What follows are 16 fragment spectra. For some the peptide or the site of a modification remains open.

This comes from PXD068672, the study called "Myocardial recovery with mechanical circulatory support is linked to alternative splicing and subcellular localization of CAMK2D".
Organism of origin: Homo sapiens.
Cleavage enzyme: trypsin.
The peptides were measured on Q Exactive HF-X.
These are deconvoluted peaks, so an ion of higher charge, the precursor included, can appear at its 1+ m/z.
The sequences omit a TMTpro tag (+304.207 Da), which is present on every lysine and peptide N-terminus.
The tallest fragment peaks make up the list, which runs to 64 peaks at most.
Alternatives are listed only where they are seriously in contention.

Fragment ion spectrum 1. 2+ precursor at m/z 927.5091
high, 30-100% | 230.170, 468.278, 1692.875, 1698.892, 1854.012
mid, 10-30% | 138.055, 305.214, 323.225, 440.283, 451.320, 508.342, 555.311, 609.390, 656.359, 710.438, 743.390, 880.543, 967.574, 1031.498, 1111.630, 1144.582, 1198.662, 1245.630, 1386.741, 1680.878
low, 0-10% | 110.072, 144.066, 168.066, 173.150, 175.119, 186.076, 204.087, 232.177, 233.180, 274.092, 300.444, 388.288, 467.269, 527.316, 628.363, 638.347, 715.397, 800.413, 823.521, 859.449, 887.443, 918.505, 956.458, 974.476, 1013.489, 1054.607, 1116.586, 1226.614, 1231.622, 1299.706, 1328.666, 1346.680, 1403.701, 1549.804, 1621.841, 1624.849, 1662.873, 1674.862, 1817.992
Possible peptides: {"YSTSGSSGLTTGK": 0.99}
Modified residues: only the fixed ones
Calculated mass: 1853.0028 Da
Organism: Homo sapiens
Measured neutral mass: 1853.004 Da
Stretches of unproven order: none
Peak labels:
1854.012: precursor
468.278: b1
508.342: y2
710.438: y4
609.390: y3
305.214: whole tag
1144.582: b9
451.320: y1
440.283: a1
555.311: b2
880.543: y6
1031.498: b8
1386.741: y12
967.574: y7
656.359: b3
1245.630: b10
1111.630: y9
743.390: b4
1198.662: y10
887.443: b6
800.413: b5
1054.607: y8
974.476: b7
1116.586: a9
1299.706: y11
1346.680: b11
918.505: precursor-18^2
638.347: b3-18
823.521: y5
1328.666: b11-18
1403.701: b12
859.449: a6
628.363: a3
956.458: b7-18
527.316: a2
1013.489: b8-18
715.397: a4

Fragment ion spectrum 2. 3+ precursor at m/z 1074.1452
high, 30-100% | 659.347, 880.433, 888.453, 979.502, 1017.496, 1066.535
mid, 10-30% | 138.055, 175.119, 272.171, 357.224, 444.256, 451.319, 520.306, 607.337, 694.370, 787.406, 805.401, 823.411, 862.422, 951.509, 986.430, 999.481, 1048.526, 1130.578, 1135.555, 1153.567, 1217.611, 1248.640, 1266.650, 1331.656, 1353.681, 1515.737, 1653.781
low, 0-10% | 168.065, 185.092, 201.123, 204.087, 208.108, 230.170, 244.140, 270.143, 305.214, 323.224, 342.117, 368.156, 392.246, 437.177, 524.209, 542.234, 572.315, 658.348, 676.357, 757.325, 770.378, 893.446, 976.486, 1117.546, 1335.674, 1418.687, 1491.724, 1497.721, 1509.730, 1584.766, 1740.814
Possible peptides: {"SQSSEGVSSLSSS[Phospho]PSNSLETQSQSLS[Phospho]R": 0.85, "SQSSEGVSSLSS[Phospho]SPSNSLETQSQSLS[Phospho]R": 0.10}
Modified residues: phosphorylation on S13 and phosphorylation on S26
Calculated mass: 3219.4142 Da
Organism: Homo sapiens
Measured neutral mass: 3219.414 Da
Stretches of unproven order: S12-E19, T20-Q21, S22-Q23, S24-L25
Peak labels for the leading candidate:
880.433: b6
979.502: b7
888.453: y8-98
659.347: y6-98
1017.496: y9-98
1066.535: b8
823.411: b5
1217.611: y11-98
1353.681: b11
1515.737: y14-98
444.256: y4-98
1135.555: b9-18
1130.578: y10-98
1153.567: b9
1248.640: b10-18
1266.650: b10
607.337: b3
1048.526: b8-18
520.306: b2
175.119: y1
694.370: b4
862.422: b6-18
951.509: a7
986.430: y8
1331.656: y12-98
805.401: b5-18
787.406: y7-98
357.224: y3-98
757.325: y6
305.214: whole tag
1509.730: b13-98
392.246: b1
244.140: y2-98
1335.674: b11-18
1418.687: y13-98
342.117: y2
201.123: int SL
542.234: y4
676.357: b4-18
572.315: y5-98
185.092: int PS

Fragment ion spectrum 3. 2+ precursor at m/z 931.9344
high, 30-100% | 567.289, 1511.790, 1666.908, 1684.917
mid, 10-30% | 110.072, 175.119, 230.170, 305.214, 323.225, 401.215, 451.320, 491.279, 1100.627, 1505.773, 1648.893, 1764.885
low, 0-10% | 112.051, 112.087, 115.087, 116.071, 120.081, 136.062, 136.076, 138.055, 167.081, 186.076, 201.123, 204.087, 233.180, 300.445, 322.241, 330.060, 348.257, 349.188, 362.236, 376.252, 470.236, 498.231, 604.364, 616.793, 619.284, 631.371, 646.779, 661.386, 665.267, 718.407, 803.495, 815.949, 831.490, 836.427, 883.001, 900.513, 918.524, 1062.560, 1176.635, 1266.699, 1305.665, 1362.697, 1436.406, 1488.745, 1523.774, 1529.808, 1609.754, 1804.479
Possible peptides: {"GEIGGLSLS[Phospho]PS[Phospho]PER": 0.99}
Modified residues: phosphorylation on S9 and phosphorylation on S11
Calculated mass: 1861.8549 Da
Organism: Homo sapiens
Measured neutral mass: 1861.854 Da
Stretches of unproven order: L8-S9, P10-S11, P12-E13
Peak labels:
567.289: y5-98
401.215: y3
175.119: y1
1100.627: b9-98
491.279: b2
305.214: whole tag
831.490: b6
718.407: b5
918.524: b7
362.236: b1
604.364: b3
661.386: b4
900.513: b7-18
803.495: a6
112.087: immonium R-17
665.267: y5
470.236: y4-98

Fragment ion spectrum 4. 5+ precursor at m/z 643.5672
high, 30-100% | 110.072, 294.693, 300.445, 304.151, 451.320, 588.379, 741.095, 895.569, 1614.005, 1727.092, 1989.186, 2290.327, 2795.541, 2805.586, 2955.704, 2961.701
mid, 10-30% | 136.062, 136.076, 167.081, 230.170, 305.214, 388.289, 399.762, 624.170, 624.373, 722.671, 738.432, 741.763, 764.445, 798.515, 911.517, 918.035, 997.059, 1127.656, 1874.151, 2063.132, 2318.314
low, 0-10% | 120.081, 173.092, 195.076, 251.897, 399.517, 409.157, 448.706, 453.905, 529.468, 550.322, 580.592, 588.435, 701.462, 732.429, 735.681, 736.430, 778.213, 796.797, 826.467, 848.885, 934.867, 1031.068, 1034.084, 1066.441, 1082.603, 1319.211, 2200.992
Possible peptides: {"SEKLKDLFDYS[Phospho]PPLHK": 0.99}
Modified residues: phosphorylation on S11
Calculated mass: 3212.7993 Da
Organism: Homo sapiens
Measured neutral mass: 3212.800 Da
Stretches of unproven order: S1-D6, Y10-S11
Peak labels:
1989.186: b9
895.569: y5
451.320: y1
588.379: y2
1614.005: b6
110.072: immonium H
294.693: y2^2
1727.092: b7
1874.151: b8
798.515: y4
2318.314: b12-98
1127.656: y7-98
305.214: whole tag
399.762: y4^2
136.076: immonium Y
120.081: immonium F
701.462: y3

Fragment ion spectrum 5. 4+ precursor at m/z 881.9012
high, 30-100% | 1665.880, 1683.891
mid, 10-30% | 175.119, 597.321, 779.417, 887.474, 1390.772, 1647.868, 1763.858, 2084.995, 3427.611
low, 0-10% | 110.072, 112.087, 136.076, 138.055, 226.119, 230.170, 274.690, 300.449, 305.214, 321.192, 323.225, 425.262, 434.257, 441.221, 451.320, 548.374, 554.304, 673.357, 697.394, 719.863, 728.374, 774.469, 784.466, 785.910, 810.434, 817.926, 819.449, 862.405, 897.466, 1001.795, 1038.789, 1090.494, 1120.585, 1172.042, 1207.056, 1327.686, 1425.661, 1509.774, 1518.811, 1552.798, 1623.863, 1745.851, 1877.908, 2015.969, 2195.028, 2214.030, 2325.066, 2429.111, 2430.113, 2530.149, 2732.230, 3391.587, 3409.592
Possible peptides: {"EYVNSTS[Phospho]EESHDEDEIRPVQQQDLHR": 0.40, "EYVNST[Phospho]SEESHDEDEIRPVQQQDLHR": 0.35, "EYVNSTSEES[Phospho]HDEDEIRPVQQQDLHR": 0.10, "none of these": 0.15}
Organism: Homo sapiens
Measured neutral mass: 3523.576 Da
Peak labels for the leading candidate:
175.119: y1
597.321: b2
1877.908: y15
110.072: immonium H
425.262: y3
1518.811: y12
1120.585: y9
810.434: b4
1745.851: y14-17
434.257: b1
2214.030: y18-17
305.214: whole tag
2530.149: y21-98
1172.042: y19-17^2
2429.111: y20-98
112.087: immonium R-17
136.076: immonium Y
897.466: b5

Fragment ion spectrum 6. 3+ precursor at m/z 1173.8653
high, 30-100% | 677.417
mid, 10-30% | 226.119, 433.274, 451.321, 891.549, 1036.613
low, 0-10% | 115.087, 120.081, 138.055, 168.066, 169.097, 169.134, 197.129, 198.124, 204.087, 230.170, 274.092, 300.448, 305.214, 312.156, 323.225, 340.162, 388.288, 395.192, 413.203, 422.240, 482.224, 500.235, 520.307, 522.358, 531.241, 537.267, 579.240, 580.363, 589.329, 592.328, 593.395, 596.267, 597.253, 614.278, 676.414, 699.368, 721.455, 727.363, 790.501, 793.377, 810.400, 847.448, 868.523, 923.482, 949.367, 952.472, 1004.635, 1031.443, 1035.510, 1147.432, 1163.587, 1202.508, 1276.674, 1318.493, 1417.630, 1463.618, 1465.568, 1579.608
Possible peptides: {"QSS[Phospho]M[Oxidation]DS[Phospho]EGNFNPQPVDTSNITIPEK": 0.95}
Modified residues: phosphorylation on S3, oxidation on M4 and phosphorylation on S6
Calculated mass: 3518.5811 Da
Organism: Homo sapiens
Measured neutral mass: 3518.574 Da
Stretches of unproven order: S3-D5, S6-N19
Peak labels:
677.417: y3
451.321: y1
226.119: int PQ
891.549: y5
433.274: b1
790.501: y4
312.156: int PVD
614.278: int PVDTSN
169.134: int PV-28
305.214: whole tag
413.203: int PVDT
580.363: y2
1579.608: b11-98
197.129: int PV
422.240: int PQPV
537.267: int PQPVD
520.307: b2
1465.568: b10-98
340.162: int NPQ
589.329: b3-98
198.124: int PQ-28
949.367: b5
120.081: immonium F
1004.635: y6
500.235: int PVDTS
1147.432: b7-98
1318.493: b9-98

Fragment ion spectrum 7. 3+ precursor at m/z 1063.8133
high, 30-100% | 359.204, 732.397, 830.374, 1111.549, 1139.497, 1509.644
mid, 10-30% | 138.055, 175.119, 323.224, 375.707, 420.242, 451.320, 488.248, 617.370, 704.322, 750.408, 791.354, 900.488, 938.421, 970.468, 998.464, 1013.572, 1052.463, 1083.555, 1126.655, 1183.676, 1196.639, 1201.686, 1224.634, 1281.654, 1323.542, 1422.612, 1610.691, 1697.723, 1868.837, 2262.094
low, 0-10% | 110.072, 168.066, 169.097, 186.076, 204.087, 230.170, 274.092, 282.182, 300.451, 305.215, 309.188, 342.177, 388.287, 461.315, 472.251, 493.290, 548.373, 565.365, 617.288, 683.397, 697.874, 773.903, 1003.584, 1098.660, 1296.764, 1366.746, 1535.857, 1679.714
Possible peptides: {"RSS[Phospho]DPALIGLSTSVS[Phospho]DSNFSSEEPSR": 0.50, "RS[Phospho]SDPALIGLSTSVS[Phospho]DSNFSSEEPSR": 0.45}
Organism: Homo sapiens
Measured neutral mass: 3188.418 Da
Peak labels for the leading candidate:
732.397: b4-98
830.374: b4
1111.549: b7
359.204: y3
1139.497: y10
1509.644: y14-98
1083.555: a7
1183.676: b9-98
1281.654: b9
791.354: y7
998.464: b6
1013.572: b7-98
1224.634: b8
1323.542: y12-98
1196.639: a8
938.421: y8
1126.655: b8-98
1422.612: y13-98
704.322: y6
488.248: y4
1697.723: y16-98
900.488: b6-98
175.119: y1
617.370: b3-98
970.468: a6
1052.463: y9
2262.094: y22-98
1610.691: y15-98
342.177: y3-17
305.215: whole tag
169.097: int PA
1296.764: b10-98
282.182: int PAL
461.315: b1
309.188: b3-98^2
617.288: y5
697.874: b10^2

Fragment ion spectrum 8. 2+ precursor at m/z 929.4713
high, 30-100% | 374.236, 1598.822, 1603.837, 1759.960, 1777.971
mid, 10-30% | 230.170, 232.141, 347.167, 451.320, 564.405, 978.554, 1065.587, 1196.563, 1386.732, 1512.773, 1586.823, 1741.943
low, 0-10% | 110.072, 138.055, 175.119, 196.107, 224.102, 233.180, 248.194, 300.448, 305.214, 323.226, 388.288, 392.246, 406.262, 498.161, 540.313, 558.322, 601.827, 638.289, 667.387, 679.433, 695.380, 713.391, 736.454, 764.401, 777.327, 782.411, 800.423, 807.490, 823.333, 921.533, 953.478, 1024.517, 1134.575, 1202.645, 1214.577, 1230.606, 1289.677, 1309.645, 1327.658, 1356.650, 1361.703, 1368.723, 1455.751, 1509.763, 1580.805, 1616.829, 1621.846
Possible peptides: {"S[Phospho]PSHSGNAGDLK": 0.99}
Modified residues: phosphorylation on S1
Calculated mass: 1856.9279 Da
Organism: Homo sapiens
Measured neutral mass: 1856.928 Da
Stretches of unproven order: none
Peak labels:
564.405: y2
1196.563: b10-98
1386.732: y11
1065.587: y8
451.320: y1
978.554: y7
1202.645: y9
807.490: y5
305.214: whole tag
695.380: b4-98
953.478: b7-98
736.454: y4
110.072: immonium H
558.322: b3-98
1309.645: b11-98
782.411: b5-98
1024.517: b8-98
921.533: y6
1368.723: y11-18
679.433: y3
601.827: y9^2
1289.677: y10
638.289: b3-18

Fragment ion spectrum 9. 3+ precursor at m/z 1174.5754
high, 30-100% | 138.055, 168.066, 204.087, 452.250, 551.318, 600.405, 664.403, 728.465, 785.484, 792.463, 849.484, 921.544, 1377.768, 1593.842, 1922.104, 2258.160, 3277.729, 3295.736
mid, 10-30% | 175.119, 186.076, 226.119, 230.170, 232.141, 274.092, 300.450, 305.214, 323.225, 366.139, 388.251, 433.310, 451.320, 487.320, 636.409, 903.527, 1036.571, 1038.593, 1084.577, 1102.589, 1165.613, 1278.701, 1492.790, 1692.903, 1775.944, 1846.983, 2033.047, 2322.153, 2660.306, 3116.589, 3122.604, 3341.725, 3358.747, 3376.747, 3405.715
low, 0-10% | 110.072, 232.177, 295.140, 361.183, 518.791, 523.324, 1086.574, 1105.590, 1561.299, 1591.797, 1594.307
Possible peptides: {"M[Oxidation]VIQGPSS[Phospho]PQGEAM[Oxidation]VTDVLEDQKEGR": 0.75, "M[Oxidation]VIQGPS[Phospho]SPQGEAM[Oxidation]VTDVLEDQKEGR": 0.20}
Organism: Homo sapiens
Measured neutral mass: 3520.704 Da
Peak labels for the leading candidate:
921.544: y5
1377.768: y9
1593.842: y11
664.403: b3
2258.160: y18-64
728.465: b4-64
792.463: b4
600.405: b3-64
551.318: b2
785.484: b5-64
849.484: b5
452.250: b1
1278.701: y8
1102.589: b8-98
1492.790: y10
232.141: y2
487.320: b2-64
1165.613: y7
1775.944: y13-64
1036.571: y6
903.527: y5-18
175.119: y1
305.214: whole tag
2033.047: y16-64
1692.903: y12
2322.153: y18
1846.983: y14-64
226.119: int PQ
636.409: a3
523.324: a2
361.183: y3
518.791: y6^2

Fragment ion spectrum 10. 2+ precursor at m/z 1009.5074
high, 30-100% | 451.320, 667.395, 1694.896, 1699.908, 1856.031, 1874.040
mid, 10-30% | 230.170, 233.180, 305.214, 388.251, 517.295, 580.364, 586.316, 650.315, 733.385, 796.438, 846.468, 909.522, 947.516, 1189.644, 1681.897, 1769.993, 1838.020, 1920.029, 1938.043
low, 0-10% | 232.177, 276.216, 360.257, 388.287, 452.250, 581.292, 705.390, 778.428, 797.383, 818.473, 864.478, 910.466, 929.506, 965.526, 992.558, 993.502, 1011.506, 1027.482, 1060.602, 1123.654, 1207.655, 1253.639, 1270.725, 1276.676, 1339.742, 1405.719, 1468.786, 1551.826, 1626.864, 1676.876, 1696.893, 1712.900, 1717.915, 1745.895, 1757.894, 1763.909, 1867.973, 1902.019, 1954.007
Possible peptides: {"M[Oxidation]ES[Phospho]FLTLESEK": 0.99}
Modified residues: oxidation on M1 and phosphorylation on S3
Calculated mass: 2016.9976 Da
Organism: Homo sapiens
Measured neutral mass: 2017.000 Da
Stretches of unproven order: L5-T6
Peak labels:
667.395: y3
451.320: y1
796.438: y4
909.522: y5
305.214: whole tag
650.315: b3-98
517.295: b2-64
580.364: y2
797.383: b4-98
1123.654: y7
452.250: b1
1339.742: y9-98
1270.725: y8
581.292: b2
910.466: b5-98
778.428: y4-18
1468.786: y10-98
1011.506: b6-98
1253.639: b8-98
992.558: y6-18

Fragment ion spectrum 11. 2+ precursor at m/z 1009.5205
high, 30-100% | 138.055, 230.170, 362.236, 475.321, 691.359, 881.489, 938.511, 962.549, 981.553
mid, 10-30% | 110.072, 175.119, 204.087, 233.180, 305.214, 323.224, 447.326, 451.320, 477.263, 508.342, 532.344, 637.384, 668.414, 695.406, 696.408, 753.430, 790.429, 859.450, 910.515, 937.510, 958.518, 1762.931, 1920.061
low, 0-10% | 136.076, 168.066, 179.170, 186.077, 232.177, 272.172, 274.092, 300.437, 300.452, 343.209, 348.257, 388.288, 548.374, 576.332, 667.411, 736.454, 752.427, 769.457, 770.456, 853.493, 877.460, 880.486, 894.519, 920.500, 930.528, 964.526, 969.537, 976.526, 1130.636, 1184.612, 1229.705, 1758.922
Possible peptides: {"GDVDVS[Phospho]VPEVEGK": 0.99}
Modified residues: phosphorylation on S6
Calculated mass: 2017.0266 Da
Organism: Homo sapiens
Measured neutral mass: 2017.026 Da
Stretches of unproven order: S6-V7, P8-E9
Peak labels:
962.549: y6
362.236: b1
691.359: b4
305.214: whole tag
958.518: b7-98
451.320: y1
859.450: b6-98
477.263: b2
508.342: y2
637.384: y3
790.429: b5
736.454: y4
1130.636: y8-98
1229.705: y9-98
1184.612: b9-98
576.332: b3

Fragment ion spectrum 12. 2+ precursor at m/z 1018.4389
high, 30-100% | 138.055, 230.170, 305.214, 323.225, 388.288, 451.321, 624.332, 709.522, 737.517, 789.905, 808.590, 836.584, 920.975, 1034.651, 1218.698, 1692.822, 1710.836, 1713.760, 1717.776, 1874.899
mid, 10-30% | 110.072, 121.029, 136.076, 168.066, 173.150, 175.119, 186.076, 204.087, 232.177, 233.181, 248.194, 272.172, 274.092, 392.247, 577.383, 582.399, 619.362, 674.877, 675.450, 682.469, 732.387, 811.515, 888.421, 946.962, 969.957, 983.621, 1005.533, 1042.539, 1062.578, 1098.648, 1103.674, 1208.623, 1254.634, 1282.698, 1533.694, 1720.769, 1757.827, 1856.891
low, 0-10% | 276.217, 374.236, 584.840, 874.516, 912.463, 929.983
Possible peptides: {"KVM[Oxidation]DSDEDDDY[Phospho]": 0.65, "KVM[Oxidation]DS[Phospho]DEDDDY": 0.25}
Organism: Homo sapiens
Measured neutral mass: 2034.863 Da
Peak labels for the leading candidate:
808.590: a2
737.517: b1
1034.651: b4-64
836.584: b2
305.214: whole tag
709.522: a1
1710.836: b10-64
1757.827: b10-17
983.621: b3
1098.648: b4
1282.698: b6-18
136.076: immonium Y
584.840: b5-17^2

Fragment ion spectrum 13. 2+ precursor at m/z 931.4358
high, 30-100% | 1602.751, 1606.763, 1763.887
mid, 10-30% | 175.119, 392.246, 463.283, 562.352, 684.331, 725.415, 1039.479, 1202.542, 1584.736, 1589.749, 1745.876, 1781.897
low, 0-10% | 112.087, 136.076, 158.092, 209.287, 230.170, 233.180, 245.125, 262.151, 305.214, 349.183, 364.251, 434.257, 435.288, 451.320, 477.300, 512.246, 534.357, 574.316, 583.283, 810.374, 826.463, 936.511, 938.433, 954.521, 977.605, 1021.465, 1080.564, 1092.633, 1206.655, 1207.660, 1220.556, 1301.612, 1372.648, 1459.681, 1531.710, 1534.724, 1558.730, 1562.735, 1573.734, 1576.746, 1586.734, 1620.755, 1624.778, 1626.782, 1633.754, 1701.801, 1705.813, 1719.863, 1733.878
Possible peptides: {"SAVYTQGS[Phospho]TAYSSR": 0.98}
Modified residues: phosphorylation on S8
Calculated mass: 1860.8580 Da
Organism: Homo sapiens
Measured neutral mass: 1860.857 Da
Stretches of unproven order: G7-S8
Peak labels:
562.352: b3
463.283: b2
1202.542: y11-98
392.246: b1
175.119: y1
725.415: b4
1039.479: y10-98
684.331: y6
1372.648: y13-98
826.463: b5
810.374: y8-98
1301.612: y12-98
305.214: whole tag
349.183: y3
583.283: y5
512.246: y4
938.433: y9-98
534.357: a3
954.521: b6
262.151: y2
158.092: y1-17
1080.564: b8-98
936.511: b6-18
136.076: immonium Y
112.087: immonium R-17
364.251: a1
435.288: a2
245.125: y2-17

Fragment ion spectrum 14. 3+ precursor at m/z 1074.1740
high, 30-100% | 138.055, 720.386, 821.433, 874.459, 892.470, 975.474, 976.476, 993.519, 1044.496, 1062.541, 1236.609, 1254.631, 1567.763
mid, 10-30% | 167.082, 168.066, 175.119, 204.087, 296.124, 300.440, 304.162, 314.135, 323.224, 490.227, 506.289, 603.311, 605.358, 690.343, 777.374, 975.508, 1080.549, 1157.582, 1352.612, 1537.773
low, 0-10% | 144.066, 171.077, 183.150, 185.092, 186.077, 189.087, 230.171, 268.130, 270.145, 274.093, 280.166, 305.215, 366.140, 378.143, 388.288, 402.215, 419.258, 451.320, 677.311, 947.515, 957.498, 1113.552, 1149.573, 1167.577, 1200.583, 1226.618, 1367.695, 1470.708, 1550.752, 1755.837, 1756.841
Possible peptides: {"NSVDTATSSSLSTPSEPLS[Phospho]PTSSLGEER": 0.98}
Modified residues: phosphorylation on S19
Calculated mass: 3219.4992 Da
Organism: Homo sapiens
Measured neutral mass: 3219.500 Da
Stretches of unproven order: S10-L11, S12-E16, P17-S19, P20-T21, G25-E26
Peak labels:
892.470: b6
874.459: b6-18
1567.763: y15-98
1062.541: b8-18
993.519: b7
720.386: b4
821.433: b5
1044.496: y10-98
1236.609: b10-18
975.474: y9
975.508: b7-18
175.119: y1
605.358: b3
690.343: y6
304.162: y2
490.227: y4
777.374: y7
167.082: int PS-18
1352.612: y12
296.124: int PSE-18
1080.549: b8
314.135: int PSE
506.289: b2
1157.582: y11-98
603.311: y5
1537.773: b13-18
1470.708: y14-98
171.077: int TS-18
1367.695: b11
1149.573: b9-18
419.258: b1
305.215: whole tag
1756.841: y17-98+i
189.087: int TS
185.092: int PS
1167.577: b9
1755.837: y17-98
378.143: int PLS[Phospho]

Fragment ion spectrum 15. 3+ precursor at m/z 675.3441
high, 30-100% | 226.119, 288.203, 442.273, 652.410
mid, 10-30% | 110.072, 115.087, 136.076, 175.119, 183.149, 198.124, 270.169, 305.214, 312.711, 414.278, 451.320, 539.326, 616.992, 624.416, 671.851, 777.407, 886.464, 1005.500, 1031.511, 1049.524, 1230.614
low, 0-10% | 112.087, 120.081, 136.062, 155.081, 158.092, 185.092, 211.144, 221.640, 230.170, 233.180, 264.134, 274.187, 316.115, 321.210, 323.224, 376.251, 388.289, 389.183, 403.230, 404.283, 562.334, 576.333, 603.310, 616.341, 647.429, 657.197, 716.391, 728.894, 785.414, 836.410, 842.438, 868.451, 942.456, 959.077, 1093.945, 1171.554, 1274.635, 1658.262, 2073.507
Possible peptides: {"HPLPQYTS[Phospho]LAEDLR": 0.90, "HPLPQYT[Phospho]SLAEDLR": 0.05}
Modified residues: phosphorylation on S8
Calculated mass: 2023.0100 Da
Organism: Homo sapiens
Measured neutral mass: 2023.010 Da
Stretches of unproven order: P4-S8, A10-E11
Peak labels for the leading candidate:
442.273: b1
288.203: y2
652.410: b3
226.119: int PQ
175.119: y1
414.278: a1
305.214: whole tag
624.416: a3
183.149: int PL-28
136.076: immonium Y
110.072: immonium H
270.169: b2^2
1049.524: y9-98
539.326: b2
198.124: int PQ-28
886.464: y8-98
785.414: y7-98
1274.635: y11-98
403.230: y3
603.310: y5
158.092: y1-17
221.640: b1^2
389.183: int PQY
112.087: immonium R-17
716.391: y6
316.115: int AED
211.144: int PL

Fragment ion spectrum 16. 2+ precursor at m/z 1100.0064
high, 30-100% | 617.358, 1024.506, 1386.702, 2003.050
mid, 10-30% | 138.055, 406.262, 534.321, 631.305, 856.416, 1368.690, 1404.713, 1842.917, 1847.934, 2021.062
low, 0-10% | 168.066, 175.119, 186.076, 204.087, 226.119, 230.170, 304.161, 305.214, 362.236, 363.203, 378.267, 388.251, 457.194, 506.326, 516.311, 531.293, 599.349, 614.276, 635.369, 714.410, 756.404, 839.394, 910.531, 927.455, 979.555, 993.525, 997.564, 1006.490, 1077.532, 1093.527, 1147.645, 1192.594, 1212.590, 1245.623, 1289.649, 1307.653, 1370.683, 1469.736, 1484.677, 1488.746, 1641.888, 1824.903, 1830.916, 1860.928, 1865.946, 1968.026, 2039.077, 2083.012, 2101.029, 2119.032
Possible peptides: {"TQT[Phospho]PPVS[Phospho]PAPQPTEER": 0.99}
Modified residues: phosphorylation on T3 and phosphorylation on S7
Calculated mass: 2197.9982 Da
Organism: Homo sapiens
Measured neutral mass: 2197.998 Da
Stretches of unproven order: P4-S7, P10-Q11, P12-E14
Peak labels:
617.358: b3-98
1386.702: y13-98
1024.506: y9
856.416: y7
406.262: b1
631.305: y5
534.321: b2
1289.649: y12-98
175.119: y1
1484.677: y13
304.161: y2
1093.527: y10-98
305.214: whole tag
1006.490: y9-18
614.276: y5-17
1192.594: y11-98
516.311: b2-18
714.410: b4-98
1077.532: b7-98
839.394: y7-17
226.119: int PQ
910.531: b6-98
457.194: int PTEE
506.326: a2
1245.623: b9-98
378.267: a1
927.455: y8